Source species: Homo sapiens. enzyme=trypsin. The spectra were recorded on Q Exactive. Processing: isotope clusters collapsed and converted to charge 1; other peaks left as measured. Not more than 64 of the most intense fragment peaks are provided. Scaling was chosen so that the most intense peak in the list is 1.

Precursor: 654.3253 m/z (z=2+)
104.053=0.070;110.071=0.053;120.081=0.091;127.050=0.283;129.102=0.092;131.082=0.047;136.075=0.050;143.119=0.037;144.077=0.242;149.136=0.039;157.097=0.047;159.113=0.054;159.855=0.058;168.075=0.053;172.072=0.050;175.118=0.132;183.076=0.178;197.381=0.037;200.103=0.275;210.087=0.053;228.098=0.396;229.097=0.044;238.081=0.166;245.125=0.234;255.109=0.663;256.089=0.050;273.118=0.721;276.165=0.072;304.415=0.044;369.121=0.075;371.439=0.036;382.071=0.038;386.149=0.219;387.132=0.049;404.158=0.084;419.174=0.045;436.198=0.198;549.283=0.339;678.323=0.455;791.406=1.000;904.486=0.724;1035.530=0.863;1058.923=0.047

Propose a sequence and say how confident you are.
* (cam)-NTMILEIC(cam)TR, 85%

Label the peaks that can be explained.
104.053 is M immonium, 144.077 is a1, 172.072 is b1, 175.118 is y1, 245.125 is a2, 255.109 is b2-H2O, 256.089 is b2-NH3, 273.118 is b2, 276.165 is y2, 386.149 is b3-H2O, 387.132 is b3-NH3, 404.158 is b3, 419.174 is y3-NH3, 436.198 is y3, 549.283 is y4, 678.323 is y5, 791.406 is y6, 904.486 is y7, 1035.530 is y8

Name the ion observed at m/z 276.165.
m/z 276.165 is y2: the last 2 residues (TR), charge 1+.